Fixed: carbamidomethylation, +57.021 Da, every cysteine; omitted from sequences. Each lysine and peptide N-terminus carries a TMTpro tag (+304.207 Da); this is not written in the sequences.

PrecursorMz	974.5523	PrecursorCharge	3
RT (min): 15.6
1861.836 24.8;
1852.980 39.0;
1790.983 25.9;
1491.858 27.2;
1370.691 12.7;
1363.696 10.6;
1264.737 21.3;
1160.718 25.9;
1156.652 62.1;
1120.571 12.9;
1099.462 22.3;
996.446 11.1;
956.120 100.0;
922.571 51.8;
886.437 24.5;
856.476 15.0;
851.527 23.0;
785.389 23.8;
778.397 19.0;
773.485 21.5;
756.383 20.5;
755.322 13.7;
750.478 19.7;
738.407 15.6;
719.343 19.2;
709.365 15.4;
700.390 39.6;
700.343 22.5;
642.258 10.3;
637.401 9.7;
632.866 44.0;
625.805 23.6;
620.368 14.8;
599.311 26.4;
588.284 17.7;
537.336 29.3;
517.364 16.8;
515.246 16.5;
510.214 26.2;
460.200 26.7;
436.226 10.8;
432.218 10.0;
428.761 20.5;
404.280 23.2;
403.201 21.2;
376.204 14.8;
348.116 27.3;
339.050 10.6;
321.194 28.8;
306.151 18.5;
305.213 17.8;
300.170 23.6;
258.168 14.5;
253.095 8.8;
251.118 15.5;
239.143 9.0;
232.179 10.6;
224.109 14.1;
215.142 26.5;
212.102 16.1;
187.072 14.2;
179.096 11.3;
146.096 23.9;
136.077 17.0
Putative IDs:
  VLQQTLNYINQGVSHALTWK [90%]
Error: -2.4 ppm; Bonds covered: 8 of 19; Precursor neutral mass: 2920.635 Da; Residues whose order the peaks leave open: T5-Y8, I9-N10, Q11-H15, L17-T18, W19-K20
Peak annotations: 136.077 imm(Y); 305.213 intact tag; 404.280 b1; 517.364 b2; 620.368 y2-NH3; 637.401 y2; 773.485 b4; 851.527 y4; 922.571 y5; 1264.737 b8; 1491.858 b10

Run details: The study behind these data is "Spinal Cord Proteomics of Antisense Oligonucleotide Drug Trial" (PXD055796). Organism of origin: Homo sapiens. The sample: run type: fraction series; material: spinal cord tissue; extract: high-pH reversed-phase peptide fraction; fraction: 62. The peptides come from proteins digested with trypsin. Setup: Orbitrap Astral, HCD.